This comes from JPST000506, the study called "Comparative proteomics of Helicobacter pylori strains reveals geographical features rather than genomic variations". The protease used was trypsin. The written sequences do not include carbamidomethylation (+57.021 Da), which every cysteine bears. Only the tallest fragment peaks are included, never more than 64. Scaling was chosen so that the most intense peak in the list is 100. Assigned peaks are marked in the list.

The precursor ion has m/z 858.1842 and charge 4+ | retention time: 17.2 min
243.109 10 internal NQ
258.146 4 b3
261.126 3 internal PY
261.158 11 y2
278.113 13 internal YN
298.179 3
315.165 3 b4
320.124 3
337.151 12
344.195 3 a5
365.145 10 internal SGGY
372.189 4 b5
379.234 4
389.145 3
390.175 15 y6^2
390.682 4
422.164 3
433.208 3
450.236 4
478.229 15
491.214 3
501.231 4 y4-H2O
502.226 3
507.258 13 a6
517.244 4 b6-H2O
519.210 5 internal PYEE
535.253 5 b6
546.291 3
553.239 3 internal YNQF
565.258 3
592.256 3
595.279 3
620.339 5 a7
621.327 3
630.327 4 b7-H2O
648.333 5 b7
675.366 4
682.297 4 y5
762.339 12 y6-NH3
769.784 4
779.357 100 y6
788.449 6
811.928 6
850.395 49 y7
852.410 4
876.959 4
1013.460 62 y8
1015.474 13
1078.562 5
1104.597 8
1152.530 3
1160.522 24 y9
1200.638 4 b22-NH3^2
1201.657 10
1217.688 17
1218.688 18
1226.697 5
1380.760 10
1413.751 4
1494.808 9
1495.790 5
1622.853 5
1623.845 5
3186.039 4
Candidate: GISGGYLPLSVLLTHNEIYNQFYAPYEENK
Probability: 80%
Next best: GISGGYLPLSALLTHNEIYNRFYAPYEENK, probability 10%